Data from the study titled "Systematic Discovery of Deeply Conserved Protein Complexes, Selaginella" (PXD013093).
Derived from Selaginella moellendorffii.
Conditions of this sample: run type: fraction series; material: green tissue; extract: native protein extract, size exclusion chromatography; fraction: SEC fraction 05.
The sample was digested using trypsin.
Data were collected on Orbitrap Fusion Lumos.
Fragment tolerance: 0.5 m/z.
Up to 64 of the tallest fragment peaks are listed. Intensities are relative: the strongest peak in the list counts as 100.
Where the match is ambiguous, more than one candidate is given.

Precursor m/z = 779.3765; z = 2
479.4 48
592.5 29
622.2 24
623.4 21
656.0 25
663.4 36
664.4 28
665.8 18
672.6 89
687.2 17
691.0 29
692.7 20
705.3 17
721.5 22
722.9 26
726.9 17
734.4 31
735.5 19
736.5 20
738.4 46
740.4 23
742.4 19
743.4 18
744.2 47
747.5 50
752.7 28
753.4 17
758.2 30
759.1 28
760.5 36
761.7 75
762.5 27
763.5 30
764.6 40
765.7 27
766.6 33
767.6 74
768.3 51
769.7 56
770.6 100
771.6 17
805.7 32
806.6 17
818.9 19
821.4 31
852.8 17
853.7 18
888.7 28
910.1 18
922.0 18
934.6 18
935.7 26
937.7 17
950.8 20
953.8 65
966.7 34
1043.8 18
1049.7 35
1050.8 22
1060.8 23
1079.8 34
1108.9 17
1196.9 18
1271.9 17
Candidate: ITFM[Oxidation]DEAAAISSASK
Confidence in the match: very high, 99%
PTMs: oxidation on M4
Share of listed intensity explained: 28%
Backbone bonds with an ion: 9 of 14
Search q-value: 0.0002
Precursor neutral mass: 1556.738 Da
What each peak is:
y5	479.4
y6 +I	592.5
y7 +A	663.4
y8 +A	734.4
y9 +A	805.7
y10 +E	934.6
y11 +D	1049.7
y12 +M[Oxidation]	1196.9
y13++ +F	672.6
b6	753.4
b9 +AAA	966.7
b10 +I	1079.8
prec-H2O++	770.6
y11 iso1	1050.8